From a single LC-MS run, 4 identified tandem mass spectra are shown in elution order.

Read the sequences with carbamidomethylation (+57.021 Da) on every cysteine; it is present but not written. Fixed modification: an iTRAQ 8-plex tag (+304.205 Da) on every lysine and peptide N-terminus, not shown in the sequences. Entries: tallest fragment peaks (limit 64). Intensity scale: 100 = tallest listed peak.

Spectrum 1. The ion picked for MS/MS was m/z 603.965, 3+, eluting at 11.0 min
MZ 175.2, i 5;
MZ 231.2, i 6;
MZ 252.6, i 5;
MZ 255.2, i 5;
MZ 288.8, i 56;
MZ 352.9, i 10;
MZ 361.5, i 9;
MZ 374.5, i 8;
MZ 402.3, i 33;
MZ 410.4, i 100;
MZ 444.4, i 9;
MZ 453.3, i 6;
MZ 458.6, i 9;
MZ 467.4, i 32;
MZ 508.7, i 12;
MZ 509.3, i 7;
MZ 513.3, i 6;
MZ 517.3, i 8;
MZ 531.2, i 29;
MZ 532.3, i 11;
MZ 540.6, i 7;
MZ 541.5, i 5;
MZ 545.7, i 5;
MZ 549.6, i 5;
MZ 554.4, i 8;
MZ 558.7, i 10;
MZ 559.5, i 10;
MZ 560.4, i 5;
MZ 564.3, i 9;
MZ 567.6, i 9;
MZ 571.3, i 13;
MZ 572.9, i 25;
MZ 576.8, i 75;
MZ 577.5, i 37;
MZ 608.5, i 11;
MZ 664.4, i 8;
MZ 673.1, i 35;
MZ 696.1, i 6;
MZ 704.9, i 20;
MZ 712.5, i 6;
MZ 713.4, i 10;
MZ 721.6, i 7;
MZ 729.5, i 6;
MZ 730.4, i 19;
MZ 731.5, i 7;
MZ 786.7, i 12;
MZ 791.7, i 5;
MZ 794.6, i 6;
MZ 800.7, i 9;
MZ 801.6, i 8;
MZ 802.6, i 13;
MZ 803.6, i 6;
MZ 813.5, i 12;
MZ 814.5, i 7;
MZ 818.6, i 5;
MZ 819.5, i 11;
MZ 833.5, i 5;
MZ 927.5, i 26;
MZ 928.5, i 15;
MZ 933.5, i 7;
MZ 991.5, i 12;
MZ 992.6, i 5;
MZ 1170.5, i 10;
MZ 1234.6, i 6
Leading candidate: RDQDNM(+15.99)QAELNR (almost certain, 99%)
Matched peaks: 175.2 y1; 231.2 b1^2+; 288.8 b2^2+; 352.9 b3^2+; 402.3 y3; 410.4 b4^2+; 467.4 b5^2+; 513.3 y4-H2O; 531.2 y4; 532.3 y4 iso1; 704.9 b9^2+; 712.5 y6-H2O; 713.4 y6-NH3; 730.4 y6; 731.5 y6 iso1; 818.6 b11^2+; 819.5 b4; 933.5 b5; 991.5 y8; 992.6 y8 iso1; 1234.6 y10

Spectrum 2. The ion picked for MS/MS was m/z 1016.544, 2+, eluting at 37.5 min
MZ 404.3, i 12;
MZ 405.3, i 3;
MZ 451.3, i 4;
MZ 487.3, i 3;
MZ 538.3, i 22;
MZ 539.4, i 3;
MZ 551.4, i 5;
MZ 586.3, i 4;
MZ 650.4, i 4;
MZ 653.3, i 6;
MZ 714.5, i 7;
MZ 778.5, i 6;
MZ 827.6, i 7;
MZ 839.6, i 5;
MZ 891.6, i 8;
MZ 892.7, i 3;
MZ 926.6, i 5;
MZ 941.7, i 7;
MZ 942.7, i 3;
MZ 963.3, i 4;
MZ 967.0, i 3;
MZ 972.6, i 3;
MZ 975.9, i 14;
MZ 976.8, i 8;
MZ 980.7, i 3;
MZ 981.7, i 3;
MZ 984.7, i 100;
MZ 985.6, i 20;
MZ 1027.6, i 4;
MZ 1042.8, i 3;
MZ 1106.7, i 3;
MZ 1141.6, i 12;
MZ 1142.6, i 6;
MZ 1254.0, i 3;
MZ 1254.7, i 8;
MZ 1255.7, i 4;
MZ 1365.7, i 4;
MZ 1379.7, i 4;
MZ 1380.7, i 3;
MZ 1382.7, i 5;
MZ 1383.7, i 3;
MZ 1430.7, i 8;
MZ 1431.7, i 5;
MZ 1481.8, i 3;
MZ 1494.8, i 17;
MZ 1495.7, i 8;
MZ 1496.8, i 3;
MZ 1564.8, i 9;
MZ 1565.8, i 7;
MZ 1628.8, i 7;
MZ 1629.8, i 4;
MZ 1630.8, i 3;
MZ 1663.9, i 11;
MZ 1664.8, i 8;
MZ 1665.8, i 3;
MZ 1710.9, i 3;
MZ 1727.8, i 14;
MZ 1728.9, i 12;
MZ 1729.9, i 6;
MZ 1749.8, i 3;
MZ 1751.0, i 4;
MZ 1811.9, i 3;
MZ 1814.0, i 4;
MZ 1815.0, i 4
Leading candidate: VM(+15.99)VQINTSGEDSK (almost certain, 99%)
Matched peaks: 404.3 b1; 405.3 b1 iso1; 451.3 y1; 538.3 y2; 539.4 y2 iso1; 551.4 b2; 650.4 b3; 653.3 y3; 778.5 b4; 839.6 y5; 891.6 b5; 892.7 b5 iso1; 926.6 y6; 1027.6 y7; 1106.7 b7; 1141.6 y8; 1142.6 y8 iso1; 1254.7 y9; 1255.7 y9 iso1; 1365.7 y10-NH3; 1379.7 b10; 1380.7 b10 iso1; 1382.7 y10; 1383.7 y10 iso1; 1481.8 y11; 1494.8 b11; 1495.7 b11 iso1; 1564.8 b12-NH3; 1565.8 b12-NH3 iso1; 1628.8 y12; 1629.8 y12 iso1

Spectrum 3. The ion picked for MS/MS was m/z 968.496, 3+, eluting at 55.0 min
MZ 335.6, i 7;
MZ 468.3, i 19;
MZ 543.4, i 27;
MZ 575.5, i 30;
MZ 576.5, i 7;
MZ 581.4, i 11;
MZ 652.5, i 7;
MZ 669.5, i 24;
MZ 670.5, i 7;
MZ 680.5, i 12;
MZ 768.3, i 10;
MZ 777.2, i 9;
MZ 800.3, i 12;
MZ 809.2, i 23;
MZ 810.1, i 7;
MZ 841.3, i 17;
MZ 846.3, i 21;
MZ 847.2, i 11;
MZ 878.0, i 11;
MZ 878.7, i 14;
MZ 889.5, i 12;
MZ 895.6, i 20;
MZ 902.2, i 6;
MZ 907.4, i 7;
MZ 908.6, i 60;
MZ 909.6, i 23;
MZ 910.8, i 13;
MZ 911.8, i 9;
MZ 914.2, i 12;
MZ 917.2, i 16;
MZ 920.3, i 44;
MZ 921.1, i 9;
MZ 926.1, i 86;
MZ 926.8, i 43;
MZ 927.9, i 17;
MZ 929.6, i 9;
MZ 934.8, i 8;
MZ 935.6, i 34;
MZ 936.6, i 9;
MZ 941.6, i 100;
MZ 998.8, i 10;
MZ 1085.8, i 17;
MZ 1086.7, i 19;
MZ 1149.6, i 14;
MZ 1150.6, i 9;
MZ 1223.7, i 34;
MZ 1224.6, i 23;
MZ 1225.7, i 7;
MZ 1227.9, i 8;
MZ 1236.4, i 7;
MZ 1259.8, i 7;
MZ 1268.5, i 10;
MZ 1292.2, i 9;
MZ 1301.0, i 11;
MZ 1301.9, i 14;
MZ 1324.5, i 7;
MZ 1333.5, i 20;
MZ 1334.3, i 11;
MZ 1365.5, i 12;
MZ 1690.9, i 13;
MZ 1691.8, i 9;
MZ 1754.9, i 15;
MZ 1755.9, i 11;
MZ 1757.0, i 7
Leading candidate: YLVLDEADRM(+15.99)LDM(+15.99)GFEPQIRR (highly likely, 90%)
Matched peaks: 335.6 y5^2+; 468.3 b1; 575.5 y9^2+; 581.4 b2; 669.5 y5; 670.5 y5 iso1; 680.5 b3; 841.3 y13^2+; 878.0 b12^2+; 889.5 y14-H2O^2+; 908.6 b5; 909.6 b5 iso1; 998.8 y16^2+; 1149.6 y9; 1150.6 y9 iso1; 1223.7 b8; 1224.6 b8 iso1; 1365.5 b20^2+; 1754.9 b12; 1755.9 b12 iso1

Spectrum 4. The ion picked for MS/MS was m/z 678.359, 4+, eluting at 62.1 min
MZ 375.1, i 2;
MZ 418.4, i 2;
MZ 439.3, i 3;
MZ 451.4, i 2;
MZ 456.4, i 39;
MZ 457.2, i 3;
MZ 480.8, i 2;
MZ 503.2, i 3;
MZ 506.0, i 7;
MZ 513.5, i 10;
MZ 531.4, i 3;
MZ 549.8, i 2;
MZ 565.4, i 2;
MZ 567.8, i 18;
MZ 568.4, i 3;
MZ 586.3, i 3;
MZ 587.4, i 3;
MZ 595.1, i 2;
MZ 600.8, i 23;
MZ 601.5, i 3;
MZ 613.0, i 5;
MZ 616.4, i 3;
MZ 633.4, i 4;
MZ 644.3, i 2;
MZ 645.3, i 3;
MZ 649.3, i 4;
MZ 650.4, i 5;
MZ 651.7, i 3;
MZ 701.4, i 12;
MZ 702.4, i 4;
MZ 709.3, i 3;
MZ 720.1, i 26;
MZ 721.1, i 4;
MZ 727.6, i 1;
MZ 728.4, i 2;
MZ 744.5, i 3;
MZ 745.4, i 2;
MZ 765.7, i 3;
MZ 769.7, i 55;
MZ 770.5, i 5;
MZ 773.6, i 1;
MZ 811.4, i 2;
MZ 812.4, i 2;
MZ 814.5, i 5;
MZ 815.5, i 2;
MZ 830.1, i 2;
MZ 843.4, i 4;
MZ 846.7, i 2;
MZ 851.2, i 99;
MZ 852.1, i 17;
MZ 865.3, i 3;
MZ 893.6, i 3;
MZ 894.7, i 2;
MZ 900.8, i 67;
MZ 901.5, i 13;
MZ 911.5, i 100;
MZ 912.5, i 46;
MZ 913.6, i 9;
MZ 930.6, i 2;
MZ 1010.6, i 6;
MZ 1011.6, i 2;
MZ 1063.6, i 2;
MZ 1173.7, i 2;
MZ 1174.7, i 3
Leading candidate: EFGRYGPIVDVYVPLDFYTR (highly likely, 90%)
Matched peaks: 439.3 y3; 456.4 y7^2+; 568.4 y4-H2O; 586.3 y4; 613.0 b8^2+; 701.4 y5; 702.4 y5 iso1; 720.1 b10^2+; 769.7 b11^2+; 814.5 y6; 815.5 y6 iso1; 851.2 b12^2+; 900.8 b13^2+; 911.5 y7; 912.5 y7 iso1; 1010.6 y8; 1011.6 y8 iso1; 1173.7 y9

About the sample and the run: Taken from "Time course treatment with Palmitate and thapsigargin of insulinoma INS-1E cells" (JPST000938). Taxonomy: Rattus rattus. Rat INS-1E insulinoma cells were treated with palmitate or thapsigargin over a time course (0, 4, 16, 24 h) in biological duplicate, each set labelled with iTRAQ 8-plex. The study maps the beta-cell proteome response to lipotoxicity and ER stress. Proteins digested, iTRAQ 8-plex labelled, pooled, fractionated by liquid chromatography (fractions each run separately), analysed by LC-MS/MS on LTQ Orbitrap Velos. Recorded for this sample: material: INS-1E insulinoma cells; strain: INS-1E. Protein digestion was performed with trypsin. Fragmentation was carried out by CID, with LTQ Orbitrap Velos as the instrument. Expect fragment mass errors of up to 0.5 m/z.